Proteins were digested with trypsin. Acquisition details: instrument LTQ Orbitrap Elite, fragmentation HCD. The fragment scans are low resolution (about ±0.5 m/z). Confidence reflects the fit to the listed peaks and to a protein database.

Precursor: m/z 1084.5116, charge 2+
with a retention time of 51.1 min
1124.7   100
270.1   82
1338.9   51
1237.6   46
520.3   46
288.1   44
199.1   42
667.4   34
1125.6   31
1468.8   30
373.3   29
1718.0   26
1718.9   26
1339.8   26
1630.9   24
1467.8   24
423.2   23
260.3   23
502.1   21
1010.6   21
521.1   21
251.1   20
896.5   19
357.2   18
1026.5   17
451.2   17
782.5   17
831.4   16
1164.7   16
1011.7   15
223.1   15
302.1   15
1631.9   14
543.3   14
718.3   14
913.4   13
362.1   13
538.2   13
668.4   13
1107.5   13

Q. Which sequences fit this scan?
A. DTAYSYETINNNDFFLIK
Confidence: confident

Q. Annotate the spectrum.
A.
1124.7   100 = y9+
270.1   82 = b3-H2O+
1338.9   51 = y11+
1237.6   46 = y10+
520.3   46 = y4+
288.1   44 = b3+
199.1   42 = b2-H2O+
667.4   34 = y5+
1125.6   31 = y9+ 13C
1468.8   30 = none
373.3   29 = y3+
1718.0   26 = y14+
1718.9   26 = y14+ 13C
1339.8   26 = y11+ 13C
1630.9   24 = y13+
1467.8   24 = y12+
423.2   23 = a4+
260.3   23 = y2+
502.1   21 = none
1010.6   21 = y8+
521.1   21 = y4+ 13C
251.1   20 = none
896.5   19 = y7+
357.2   18 = none
1026.5   17 = b9-H2O+
451.2   17 = b4+
782.5   17 = y6+
831.4   16 = none
1164.7   16 = none
1011.7   15 = y8+ 13C
223.1   15 = none
302.1   15 = none
1631.9   14 = y13+ 13C
543.3   14 = none
718.3   14 = none
913.4   13 = b8-H2O+
362.1   13 = none
538.2   13 = b5+
668.4   13 = y5+ 13C
1107.5   13 = y9-NH3+

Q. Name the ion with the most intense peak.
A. That's y9+ at m/z 1124.7, in other words the last 9 residues (NNNDFFLIK), charge 1+.

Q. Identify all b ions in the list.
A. b3, b4 and b5.

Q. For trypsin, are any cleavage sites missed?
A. Zero.

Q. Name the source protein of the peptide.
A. Uncharacterized protein (Ccel_2529, B8I692, Ruminiclostridium cellulolyticum), residues 666 to 683.